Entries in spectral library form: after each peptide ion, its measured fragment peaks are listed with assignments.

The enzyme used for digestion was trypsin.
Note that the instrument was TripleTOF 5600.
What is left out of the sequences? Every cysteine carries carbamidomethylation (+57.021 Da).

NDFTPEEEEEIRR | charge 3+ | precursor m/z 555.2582
102.0561 ... 10 <imm E>
112.0979 ... 10
120.0830 ... 30 <imm F>
129.1089 ... 8
145.0555 ... 8
175.1207 ... 28 <y1>
184.0719 ... 10
185.0640 ... 9
199.1076 ... 9 <int(TP)>
202.0839 ... 14 <a2>
217.0686 ... 14
227.1024 ... 19 <int(PE)>
230.0772 ... 35 <b2>
231.0918 ... 14
234.1008 ... 11
235.1074 ... 11
240.9448 ... 39
241.0834 ... 10 <int(EE-H2O)>
259.0950 ... 18 <int(EE)>
284.9683 ... 14
306.1217 ... 21
314.1179 ... 8
315.1114 ... 8
318.1078 ... 8
342.1204 ... 8
343.0910 ... 8
354.1683 ... 8
356.1526 ... 15
370.1229 ... 11
377.1504 ... 21 <b3>
396.2028 ... 7
444.3033 ... 8 <y3>
461.1783 ... 7
478.1929 ... 10 <b4>
480.7486 ... 10 <y7++>
576.2303 ... 8
585.2751 ... 11 <y9-NH3++>
644.3180 ... 47 <y10++>
644.8096 ... 18
647.2792 ... 8
685.3669 ... 12 <y5-NH3>
775.3655 ... 12 <y12++>
775.8802 ... 8
786.3583 ... 5
797.3803 ... 5
810.3481 ... 6
831.4103 ... 5
831.4670 ... 5
925.4385 ... 5
926.4233 ... 5
932.4467 ... 5
933.4335 ... 5
943.4384 ... 8 <y7-NH3>
1011.4581 ... 10
1029.4812 ... 21
1030.4712 ... 6
1072.4573 ... 5
1073.4850 ... 4
1089.5018 ... 7 <y8>
1169.5654 ... 8 <y9-NH3>
1186.5757 ... 100 <y9>
1434.6814 ... 56 <y11>
1559.7083 ... 13
1663.7649 ... 14 <precursor>
Confidence: 0.99

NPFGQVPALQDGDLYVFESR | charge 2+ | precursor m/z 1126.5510
120.0814 ... 2 <imm F>
262.1540 ... 2 <y2>
341.1627 ... 3 <b3-H2O>
359.1683 ... 3 <b3>
416.1835 ... 1
430.2111 ... 3 <int(PFGQ)>
432.2098 ... 1
433.2160 ... 2
527.2264 ... 4 <b5-NH3>
529.2719 ... 2
538.2579 ... 3 <y4>
544.2533 ... 10 <b5>
598.3027 ... 2
615.3258 ... 5 <a6>
625.2920 ... 2
626.2826 ... 7 <b6-NH3>
637.3290 ... 3 <y5>
643.3213 ... 30 <b6>
782.4291 ... 1
800.4057 ... 2 <y6>
805.4084 ... 4 <y14++>
811.4351 ... 1
854.9436 ... 2 <y15++>
913.4679 ... 2 <y7>
924.5011 ... 3 <b9>
936.6753 ... 3
1020.9937 ... 3 <y18++>
1033.4500 ... 2
1069.5295 ... 4 <y19++>
1085.5220 ... 9 <y9>
1091.5037 ... 3
1108.7710 ... 5
1117.5176 ... 7
1118.0447 ... 5 <precursor-NH3++>
1122.9390 ... 2
1200.5493 ... 6 <y10>
1328.6310 ... 4 <y11>
1339.6110 ... 1 <b13>
1439.6658 ... 1
1512.6848 ... 2
1609.7915 ... 100 <y14>
1615.7448 ... 1 <b15>
1708.8838 ... 6 <y15>
1714.8253 ... 1 <b16>
1739.8224 ... 1
1836.9302 ... 2 <y16>
1872.3163 ... 2
1893.9376 ... 10 <y17>
1894.9169 ... 2
1990.9884 ... 1 <b18>
2233.4954 ... 5
Confidence: 0.99

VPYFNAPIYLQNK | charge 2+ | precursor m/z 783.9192
136.0779 ... 3 <imm Y>
169.1359 ... 1 <a2>
197.1269 ... 2 <b2>
233.1299 ... 3
245.0981 ... 1
255.0845 ... 1
261.1223 ... 4
261.1550 ... 2 <y2>
283.1442 ... 3
324.1577 ... 2
345.2229 ... 1
360.1949 ... 1 <b3>
371.2043 ... 2 <y3-H2O>
372.1910 ... 3 <y3-NH3>
374.2108 ... 2
377.0882 ... 2
389.2175 ... 3 <y3>
408.1872 ... 2
479.2665 ... 2
480.2539 ... 2
481.1353 ... 3
502.2975 ... 5 <y4>
509.2397 ... 3
519.2545 ... 2 <int(YLQN)>
539.1832 ... 4
593.2794 ... 4
597.2141 ... 3
615.2283 ... 11
665.3685 ... 5 <y5>
673.2690 ... 9
689.6890 ... 7
691.2803 ... 20
692.3383 ... 4 <b6>
722.0117 ... 8
722.3415 ... 7
722.6686 ... 3
734.3914 ... 6 <y12++>
749.3220 ... 60
775.4039 ... 2 <precursor-NH3++>
871.9371 ... 2
875.4974 ... 15 <y7>
902.4663 ... 2 <b8>
946.5330 ... 3 <y8>
966.4972 ... 1
984.9988 ... 3
985.4733 ... 1
1033.9913 ... 1
1034.4764 ... 2
1059.4204 ... 2
1060.5823 ... 7 <y9>
1065.5671 ... 1
1096.5206 ... 1
1207.6573 ... 7 <y10>
1370.7056 ... 7 <y11>
1371.6898 ... 2
1566.8376 ... 100 <precursor>
1678.8822 ... 2
Confidence: 0.99

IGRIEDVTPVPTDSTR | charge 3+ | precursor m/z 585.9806
169.1334 ... 10 <int(PV-CO)>
171.1124 ... 2 <b2>
175.1225 ... 5
197.1279 ... 4 <int(PV)>
237.1277 ... 3
259.1443 ... 2 <y2-NH3>
286.1082 ... 2
310.1889 ... 6 <b3-NH3>
327.2118 ... 6 <b3>
338.6705 ... 15 <y6++>
346.1755 ... 2 <y3-NH3>
363.1981 ... 36 <y3>
378.2274 ... 2
423.2717 ... 2 <b4-NH3>
433.7425 ... 3 <b8-H2O++>
457.2600 ... 2
460.2131 ... 3 <y4-H2O>
461.1979 ... 5 <y4-NH3>
478.2267 ... 22 <y4>
482.2600 ... 3 <b9-H2O++>
487.2502 ... 2 <y9++>
497.2380 ... 2
540.8062 ... 3 <b10++>
541.3354 ... 6
554.2595 ... 2
555.2443 ... 2
562.2496 ... 2 <y5-NH3>
569.3402 ... 9 <b5>
571.2842 ... 7
579.2720 ... 15 <y5>
589.2507 ... 3
596.2844 ... 3
612.3824 ... 6
614.2910 ... 4
658.3254 ... 10 <y6-H2O>
659.2860 ... 3
666.3641 ... 2 <b6-H2O>
667.3401 ... 2 <b6-NH3>
670.3589 ... 2
676.3252 ... 100 <y6>
684.3665 ... 55 <b6>
753.3964 ... 3
755.4496 ... 2
765.4403 ... 2
767.4338 ... 3
771.4105 ... 2
775.3954 ... 4 <y7>
783.4403 ... 18 <b7>
785.4169 ... 2
812.4668 ... 2
822.4525 ... 2
840.4636 ... 20
854.4489 ... 2 <y8-H2O>
856.4941 ... 8 <a8>
866.4702 ... 20 <b8-H2O>
872.4506 ... 31 <y8>
872.4581 ... 8
884.4875 ... 45 <b8>
884.4903 ... 5
937.5195 ... 5
981.5477 ... 5 <b9>
1052.6108 ... 11 <a10>
1080.6069 ... 25 <b10>
1081.5909 ... 4
Confidence: 0.99